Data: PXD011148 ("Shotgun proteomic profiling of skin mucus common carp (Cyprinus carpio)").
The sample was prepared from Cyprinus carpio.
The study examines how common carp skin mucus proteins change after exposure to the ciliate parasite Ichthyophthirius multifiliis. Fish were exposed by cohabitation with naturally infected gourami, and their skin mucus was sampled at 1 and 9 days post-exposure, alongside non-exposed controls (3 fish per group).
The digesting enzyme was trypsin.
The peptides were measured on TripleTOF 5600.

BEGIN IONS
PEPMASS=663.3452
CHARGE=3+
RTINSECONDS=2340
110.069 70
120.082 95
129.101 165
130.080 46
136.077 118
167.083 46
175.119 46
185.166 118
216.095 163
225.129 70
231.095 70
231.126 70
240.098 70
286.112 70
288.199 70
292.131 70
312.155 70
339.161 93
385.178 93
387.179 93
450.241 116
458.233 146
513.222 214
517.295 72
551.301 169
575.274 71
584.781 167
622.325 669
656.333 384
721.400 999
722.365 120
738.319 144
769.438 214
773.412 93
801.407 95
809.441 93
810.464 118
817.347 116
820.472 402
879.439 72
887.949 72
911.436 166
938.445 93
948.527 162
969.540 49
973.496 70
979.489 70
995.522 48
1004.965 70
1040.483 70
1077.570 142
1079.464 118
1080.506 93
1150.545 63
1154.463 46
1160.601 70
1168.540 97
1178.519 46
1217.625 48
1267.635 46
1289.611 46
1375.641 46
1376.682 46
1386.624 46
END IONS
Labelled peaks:
175.12	y1
450.24	y3
551.30	y4
622.33	y5
721.40	y6
820.47	y7
948.53	y8
1077.57	y9
458.23	b5
656.33	b7
1040.48	b11
1168.54	b12
584.78	b12(2+)
1267.64	b13
1217.63	y11-18
1150.55	b12-18
120.08	Imm-F
Proposed peptide: SGGKQPTPSAEQVVATFQR
How sure: near certain, 99%
Mods: none | Precursor error: +0.7 ppm | Bond coverage: 10 of 18 | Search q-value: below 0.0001 | Organism: Cyprinus carpio | Precursor neutral mass: 1987.014 Da | Stretches of unproven order: S1-Q5, P6-T7, P8-A10, F17-Q18